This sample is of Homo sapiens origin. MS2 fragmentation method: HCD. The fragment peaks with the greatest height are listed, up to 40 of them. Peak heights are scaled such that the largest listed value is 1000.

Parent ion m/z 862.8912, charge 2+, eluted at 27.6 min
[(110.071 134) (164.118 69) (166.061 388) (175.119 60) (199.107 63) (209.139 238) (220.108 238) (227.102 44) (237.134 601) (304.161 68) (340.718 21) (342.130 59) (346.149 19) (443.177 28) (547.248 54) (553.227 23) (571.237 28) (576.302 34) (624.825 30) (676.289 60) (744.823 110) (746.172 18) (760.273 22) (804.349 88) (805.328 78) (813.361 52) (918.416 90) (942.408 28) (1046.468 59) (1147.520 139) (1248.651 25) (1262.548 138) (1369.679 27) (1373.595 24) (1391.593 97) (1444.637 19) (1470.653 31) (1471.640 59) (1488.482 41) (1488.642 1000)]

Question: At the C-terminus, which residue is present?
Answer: Arginine (R)

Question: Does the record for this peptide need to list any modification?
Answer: No, none.

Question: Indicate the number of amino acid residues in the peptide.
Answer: 14 residues in total.

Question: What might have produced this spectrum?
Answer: VHPEDTQLEENEER (high, 99%)

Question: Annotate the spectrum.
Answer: y1 +R at 175.12, y2 +E at 304.16, y4 +NE at 547.25, y5 +E at 676.29, y6 +E at 805.33, y7 +L at 918.42, y8 +Q at 1046.47, y9 +T at 1147.52, y10 +D at 1262.55, y11 +E at 1391.59, y12 +P at 1488.64, y12²⁺ at 744.82, y13²⁺ +H at 813.36, b2 +VH at 237.13, y13-H2O²⁺ at 804.35, a2 at 209.14, int PE-CO at 199.11, int PE at 227.10, int PED at 342.13, int PEDT at 443.18, int PEDTQ at 571.24, H immonium at 110.07

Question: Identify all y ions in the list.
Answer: y1, y2, y4, y5, y6, y7, y8, y9, y10, y11, y12 and y13.

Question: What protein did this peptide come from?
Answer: Beta-parvin (PARVB, Q9HBI1), residues 60 to 73.

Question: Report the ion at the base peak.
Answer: m/z 1488.642 is due to y12, that is, the last 12 residues (PEDTQLEENEER), charge 1+.

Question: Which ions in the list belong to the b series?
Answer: b2.